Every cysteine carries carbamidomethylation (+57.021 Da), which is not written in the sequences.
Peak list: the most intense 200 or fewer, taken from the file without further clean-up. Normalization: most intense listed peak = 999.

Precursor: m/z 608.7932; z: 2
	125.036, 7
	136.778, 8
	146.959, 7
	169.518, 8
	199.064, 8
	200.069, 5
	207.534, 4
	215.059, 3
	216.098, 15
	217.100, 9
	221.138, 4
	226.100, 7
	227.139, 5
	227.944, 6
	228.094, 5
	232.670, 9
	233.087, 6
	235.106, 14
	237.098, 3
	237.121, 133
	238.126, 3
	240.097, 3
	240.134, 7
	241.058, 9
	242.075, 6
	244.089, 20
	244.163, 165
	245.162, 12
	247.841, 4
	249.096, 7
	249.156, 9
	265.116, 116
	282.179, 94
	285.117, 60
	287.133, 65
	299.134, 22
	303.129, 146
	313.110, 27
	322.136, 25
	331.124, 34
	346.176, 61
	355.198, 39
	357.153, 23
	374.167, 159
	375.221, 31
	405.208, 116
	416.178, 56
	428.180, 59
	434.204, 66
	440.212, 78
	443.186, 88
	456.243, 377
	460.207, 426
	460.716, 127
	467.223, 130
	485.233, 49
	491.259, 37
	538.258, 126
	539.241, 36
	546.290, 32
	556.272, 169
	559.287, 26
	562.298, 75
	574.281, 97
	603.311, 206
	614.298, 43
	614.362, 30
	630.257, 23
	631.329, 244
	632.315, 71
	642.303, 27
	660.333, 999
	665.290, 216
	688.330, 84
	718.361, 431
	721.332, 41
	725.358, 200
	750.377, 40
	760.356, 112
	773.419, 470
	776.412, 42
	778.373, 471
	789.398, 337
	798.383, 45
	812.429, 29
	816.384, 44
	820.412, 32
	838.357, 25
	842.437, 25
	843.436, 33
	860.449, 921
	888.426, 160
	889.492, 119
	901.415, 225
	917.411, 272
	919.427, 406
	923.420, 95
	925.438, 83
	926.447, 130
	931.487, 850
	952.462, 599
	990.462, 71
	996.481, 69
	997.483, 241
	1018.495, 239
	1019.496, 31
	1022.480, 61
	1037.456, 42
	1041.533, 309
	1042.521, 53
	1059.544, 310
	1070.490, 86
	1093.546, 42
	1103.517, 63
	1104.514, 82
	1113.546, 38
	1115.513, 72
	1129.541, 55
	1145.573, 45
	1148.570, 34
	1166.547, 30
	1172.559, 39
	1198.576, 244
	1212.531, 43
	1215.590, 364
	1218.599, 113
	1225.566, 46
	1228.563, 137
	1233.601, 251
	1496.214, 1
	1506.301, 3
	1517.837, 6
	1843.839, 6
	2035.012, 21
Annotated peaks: none made
Peptide candidates: no peptide assigned

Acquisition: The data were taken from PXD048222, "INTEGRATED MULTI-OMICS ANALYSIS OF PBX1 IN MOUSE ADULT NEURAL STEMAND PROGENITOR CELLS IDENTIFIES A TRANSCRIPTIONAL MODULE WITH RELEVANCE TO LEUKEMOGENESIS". Sampled organism(s): Mus musculus. Proteins were subjected to digestion with trypsin. The data come from timsTOF Pro 2. The software merged each recognised isotope cluster into one peak at charge 1.